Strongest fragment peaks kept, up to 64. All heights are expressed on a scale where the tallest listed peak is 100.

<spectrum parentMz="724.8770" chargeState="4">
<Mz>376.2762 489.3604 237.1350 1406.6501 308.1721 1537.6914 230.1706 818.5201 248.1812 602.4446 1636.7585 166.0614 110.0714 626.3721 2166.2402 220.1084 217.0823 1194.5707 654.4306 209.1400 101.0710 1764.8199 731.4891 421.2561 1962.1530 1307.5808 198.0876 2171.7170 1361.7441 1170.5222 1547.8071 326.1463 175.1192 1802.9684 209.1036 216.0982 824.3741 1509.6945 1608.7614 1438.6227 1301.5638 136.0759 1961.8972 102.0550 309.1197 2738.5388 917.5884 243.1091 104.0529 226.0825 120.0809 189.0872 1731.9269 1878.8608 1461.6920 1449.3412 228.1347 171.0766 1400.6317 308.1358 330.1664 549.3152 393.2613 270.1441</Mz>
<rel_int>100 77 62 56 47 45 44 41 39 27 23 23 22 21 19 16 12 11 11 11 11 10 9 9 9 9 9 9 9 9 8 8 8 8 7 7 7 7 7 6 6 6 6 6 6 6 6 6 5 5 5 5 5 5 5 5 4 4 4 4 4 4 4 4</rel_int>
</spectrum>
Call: VHAIQC[Carbamidomethyl]DVRDPDMVQNTVSELIK[TMT6plex] (high, 99%)
Molecular formula: C120[13C]4H207N34[15N]O40S2
Monoisotopic mass: 2895.4786 Da
Precursor mass error: +0.1 ppm
Protein: 2,4-dienoyl-CoA reductase [(3E)-enoyl-CoA-producing], mitochondrial (DECR1, Q16698)
Location: 111-133
Protein's organism: Homo sapiens
Order not fixed by the main ion series: V1-H2, C6-D7, V8-D10, P11-D12
Annotation: immonium Q at 101.07 | immonium E at 102.06 | immonium M at 104.05 | immonium H at 110.07 | int SE-CO at 189.09 | int NT-H2O at 198.09 | int HA at 209.10 | a2 at 209.14 | int NT at 216.10 | int SE at 217.08 | int VQ at 228.13 | intact tag at 230.17 | b2 at 237.14 | int QN at 243.11 | b3 at 308.17 | int SEL at 330.17 | y1 at 376.28 | a4 at 393.26 | b4 at 421.26 | y2 at 489.36 | b5 at 549.32 | y3 at 602.44 | y4 at 731.49 | y5 at 818.52 | b7 at 824.37 | y6 at 917.59 | b10 at 1194.57 | b12 at 1406.65 | a13 at 1509.69 | b13 at 1537.69 | a14 at 1608.76 | b14 at 1636.76 | b15 at 1764.82 | b16 at 1878.86 | b17-H2O at 1961.90

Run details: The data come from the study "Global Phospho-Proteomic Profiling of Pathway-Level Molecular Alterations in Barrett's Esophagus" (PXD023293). The sample was sourced from Homo sapiens. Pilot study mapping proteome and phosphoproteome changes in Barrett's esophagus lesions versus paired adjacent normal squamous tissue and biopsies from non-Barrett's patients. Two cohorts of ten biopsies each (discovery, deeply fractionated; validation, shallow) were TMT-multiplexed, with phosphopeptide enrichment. Recorded for this sample: material: esophageal biopsy; multiplexed: Barrett's esophagus, paired adjacent normal and non-Barrett's control biopsies. The enzyme used for digestion was trypsin. Instrument = Q Exactive HF-X. Fragment peaks have been charge-reduced to 1+ wherever their charge could be determined.